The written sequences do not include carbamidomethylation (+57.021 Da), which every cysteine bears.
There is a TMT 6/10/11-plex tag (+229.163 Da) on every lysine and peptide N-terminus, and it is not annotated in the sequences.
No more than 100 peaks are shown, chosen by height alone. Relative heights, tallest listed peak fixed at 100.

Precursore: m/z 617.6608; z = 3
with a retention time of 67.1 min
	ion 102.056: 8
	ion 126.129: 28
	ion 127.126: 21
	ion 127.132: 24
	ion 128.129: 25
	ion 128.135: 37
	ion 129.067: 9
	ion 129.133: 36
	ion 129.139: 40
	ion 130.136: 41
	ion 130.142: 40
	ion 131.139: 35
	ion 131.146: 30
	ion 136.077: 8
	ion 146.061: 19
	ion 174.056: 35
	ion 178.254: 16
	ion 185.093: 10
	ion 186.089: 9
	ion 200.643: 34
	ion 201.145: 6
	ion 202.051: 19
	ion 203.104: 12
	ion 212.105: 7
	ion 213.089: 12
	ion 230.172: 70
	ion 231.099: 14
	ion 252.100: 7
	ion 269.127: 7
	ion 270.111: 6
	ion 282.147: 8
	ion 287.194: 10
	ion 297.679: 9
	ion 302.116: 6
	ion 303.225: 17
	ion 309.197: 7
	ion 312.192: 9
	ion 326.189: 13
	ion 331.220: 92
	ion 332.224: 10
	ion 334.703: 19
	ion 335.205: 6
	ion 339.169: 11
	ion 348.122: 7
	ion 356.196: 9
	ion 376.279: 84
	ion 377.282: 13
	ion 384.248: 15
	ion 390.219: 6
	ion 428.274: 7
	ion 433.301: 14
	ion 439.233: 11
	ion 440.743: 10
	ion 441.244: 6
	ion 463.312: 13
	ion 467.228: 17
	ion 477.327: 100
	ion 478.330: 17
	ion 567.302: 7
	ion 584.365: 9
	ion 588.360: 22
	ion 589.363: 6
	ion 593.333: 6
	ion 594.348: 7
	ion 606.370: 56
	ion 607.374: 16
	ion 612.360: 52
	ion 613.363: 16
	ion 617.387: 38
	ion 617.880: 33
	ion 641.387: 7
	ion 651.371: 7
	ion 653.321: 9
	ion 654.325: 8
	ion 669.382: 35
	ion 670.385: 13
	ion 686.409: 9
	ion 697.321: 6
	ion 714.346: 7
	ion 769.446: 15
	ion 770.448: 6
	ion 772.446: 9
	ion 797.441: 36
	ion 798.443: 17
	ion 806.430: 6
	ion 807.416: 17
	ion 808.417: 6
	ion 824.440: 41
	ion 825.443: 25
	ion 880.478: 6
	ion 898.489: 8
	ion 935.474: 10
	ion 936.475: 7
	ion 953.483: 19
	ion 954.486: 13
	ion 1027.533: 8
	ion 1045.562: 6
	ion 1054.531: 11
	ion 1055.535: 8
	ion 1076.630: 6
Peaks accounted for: {"102.06": "Imm-E", "126.13": "reporter ion", "127.13": "reporter ion", "127.13": "reporter ion", "128.13": "reporter ion", "128.14": "reporter ion", "129.13": "reporter ion", "129.14": "reporter ion", "130.14": "reporter ion", "130.14": "reporter ion", "131.14": "reporter ion", "131.15": "reporter ion", "185.09": "int PS", "186.09": "int GQ", "203.10": "int TE-CO", "213.09": "int TE-H2O", "230.17": "tag ion", "231.10": "int TE", "282.15": "int PPS", "303.23": "a(1)", "331.22": "b(1)", "332.22": "b(1) iso1", "339.17": "int PPSG", "348.12": "int EW(+31.99)", "376.28": "y(1)", "377.28": "y(1) iso1", "428.27": "b(2)", "467.23": "int PPSGQ", "477.33": "y(2)", "478.33": "y(2) iso1", "584.37": "a(4)", "588.36": "y(3)-H2O", "589.36": "y(3)-H2O iso1", "594.35": "b(4)-H2O", "606.37": "y(3)", "607.37": "y(3) iso1", "612.36": "b(4)", "613.36": "b(4) iso1", "641.39": "a(5)", "651.37": "b(5)-H2O", "669.38": "b(5)", "670.39": "b(5) iso1", "769.45": "a(6)", "770.45": "a(6) iso1", "797.44": "b(6)", "798.44": "b(6) iso1", "806.43": "y(4)-H2O", "807.42": "y(4)-NH3", "808.42": "y(4)-NH3 iso1", "824.44": "y(4)", "825.44": "y(4) iso1", "880.48": "b(7)-H2O", "898.49": "b(7)", "935.47": "y(5)-H2O", "936.48": "y(5)-H2O iso1", "953.48": "y(5)", "954.49": "y(5) iso1", "1027.53": "b(8)", "1054.53": "y(6)", "1055.54": "y(6) iso1"}
What it could be:
#1 TPPSGQTEW(+31.99)ETK | 0.90
Modifications: dioxidation on W9
Formula: C75[13C]8H129N17[15N]2O28
Intensity explained: 74%
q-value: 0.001
From protein: Protein GrpE (grpE, B8FUN5)
Location: 8-19
Protein's organism: Desulfitobacterium hafniense
Residues whose order the peaks leave open: P3-S4

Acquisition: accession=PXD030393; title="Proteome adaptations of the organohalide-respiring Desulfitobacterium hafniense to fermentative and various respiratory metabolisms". The sample analysed here came from Desulfitobacterium hafniense DCB-2. Recorded for this sample: strain: DCB-2; material: cells; extract: OFF-Gel peptide fraction; fraction: 02. The peptides come from proteins digested with trypsin. Acquisition details: instrument Orbitrap Fusion Lumos, fragmentation HCD.